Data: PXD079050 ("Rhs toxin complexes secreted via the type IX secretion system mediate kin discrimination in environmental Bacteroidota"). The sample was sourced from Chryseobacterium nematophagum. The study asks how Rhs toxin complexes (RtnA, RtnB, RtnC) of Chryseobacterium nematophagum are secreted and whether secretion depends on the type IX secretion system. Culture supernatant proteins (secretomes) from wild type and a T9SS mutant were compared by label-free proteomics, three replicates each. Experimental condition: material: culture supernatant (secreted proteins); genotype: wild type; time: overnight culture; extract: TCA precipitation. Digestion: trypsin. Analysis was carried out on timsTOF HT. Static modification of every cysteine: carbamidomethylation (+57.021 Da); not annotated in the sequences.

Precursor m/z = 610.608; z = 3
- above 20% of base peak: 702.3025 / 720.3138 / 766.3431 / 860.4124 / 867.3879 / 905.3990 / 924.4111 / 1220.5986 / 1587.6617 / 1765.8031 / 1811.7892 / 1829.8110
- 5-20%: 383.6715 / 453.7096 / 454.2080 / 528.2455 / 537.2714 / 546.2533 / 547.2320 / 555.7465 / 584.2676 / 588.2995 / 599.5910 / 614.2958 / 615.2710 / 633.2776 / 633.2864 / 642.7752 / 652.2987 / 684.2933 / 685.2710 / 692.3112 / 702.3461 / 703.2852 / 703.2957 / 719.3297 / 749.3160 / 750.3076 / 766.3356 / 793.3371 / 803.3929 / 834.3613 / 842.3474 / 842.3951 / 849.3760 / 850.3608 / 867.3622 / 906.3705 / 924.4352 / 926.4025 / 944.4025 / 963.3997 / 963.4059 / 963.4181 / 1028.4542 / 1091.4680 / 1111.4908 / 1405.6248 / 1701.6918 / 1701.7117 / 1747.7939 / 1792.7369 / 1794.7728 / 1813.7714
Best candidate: KNSSQ[Deamidated]SSWGTNDDM[Oxidation]KK 70% or KN[Deamidated]SSQSSWGTNDDM[Oxidation]KK 25%
The fragments leave the site open.
Precursor neutral mass: 1828.802 Da
Identified fragments, assuming the first: {"y6^2": 383.6715, "b5-H2O": 528.2455, "y4": 537.2714, "b5": 546.2533, "y9-NH3^2": 547.2320, "y9^2": 555.7465, "y5-CH4SO": 588.2995, "b6-H2O": 615.2710, "b6": 633.2864, "y11^2": 642.7752, "y5": 652.2987, "b7-H2O": 702.3025, "y6-CH4SO": 702.3461, "b7-NH3": 703.2852, "b7": 720.3138, "y6-NH3": 749.3160, "y6": 766.3431, "y7-CH4SO": 803.3929, "b15^2": 842.3474, "y7-H2O": 849.3760, "y7-NH3": 850.3608, "y8-CH4SO": 860.4124, "y7": 867.3879, "y8": 924.4111, "b9": 963.4181, "y14": 1587.6617, "y15": 1701.7117, "parent": 1829.8110}